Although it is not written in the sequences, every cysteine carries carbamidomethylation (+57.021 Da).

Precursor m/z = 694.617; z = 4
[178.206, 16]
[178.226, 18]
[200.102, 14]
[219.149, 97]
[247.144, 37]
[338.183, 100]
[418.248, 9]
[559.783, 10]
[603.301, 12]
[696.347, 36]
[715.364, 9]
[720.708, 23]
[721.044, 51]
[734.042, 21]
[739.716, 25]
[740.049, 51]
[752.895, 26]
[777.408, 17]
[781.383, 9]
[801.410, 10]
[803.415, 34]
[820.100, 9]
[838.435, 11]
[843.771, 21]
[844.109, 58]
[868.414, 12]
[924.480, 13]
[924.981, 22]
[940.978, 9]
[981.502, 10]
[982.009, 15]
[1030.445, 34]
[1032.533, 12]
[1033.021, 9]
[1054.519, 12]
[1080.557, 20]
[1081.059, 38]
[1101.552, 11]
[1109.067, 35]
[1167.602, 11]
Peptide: FVAGALGPTNK(+114.04)TLSVSPSVERPDYR
Chance of being right: 0.99
Lower-ranked matches: none close
Monoisotopic mass: 2774.4351 Da | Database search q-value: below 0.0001 | From protein: Methionine synthase (MTR, Q99707) | Observed mass: 2774.439 Da | Stretches of unproven order: F1-V2, G4-A5, P8-T9, S14-V15, P17-D23, Y24-R25
Annotation:
* 338.183 = y2
* 219.149 = a2
* 844.109 = y23^3 M+1
* 740.049 = y19^3 M+1
* 721.044 = y18^3 M+1
* 1081.059 = y18^2 M+1
* 247.144 = b2
* 696.347 = y12^2
* 1109.067 = y19^2
* 803.415 = y14^2
* 752.895 = y13^2
* 739.716 = y19^3
* 720.708 = y18^3
* 924.981 = y15^2 M+1
* 843.771 = y23^3
* 1080.557 = y18^2
* 777.408 = y20^3
* 982.009 = y16^2 M+1
* 200.102 = int(AGA)
* 924.480 = y15^2
* 603.301 = y10^2
* 981.502 = y16^2
* 559.783 = y9^2
* 820.100 = y22^3

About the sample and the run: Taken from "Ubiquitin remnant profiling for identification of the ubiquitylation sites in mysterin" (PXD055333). The sample was obtained from Homo sapiens. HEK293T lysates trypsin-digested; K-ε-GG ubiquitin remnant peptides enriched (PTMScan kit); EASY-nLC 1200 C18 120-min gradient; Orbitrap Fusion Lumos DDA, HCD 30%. Sample conditions: strain: HEK293T; material: cells; genotype: mysterin RING finger mutant (H4014N) overexpression; extract: K-ε-GG ubiquitin remnant peptide enrichment. Digest: trypsin. For these measurements the instrument was Orbitrap Fusion Lumos and fragmentation was done by HCD.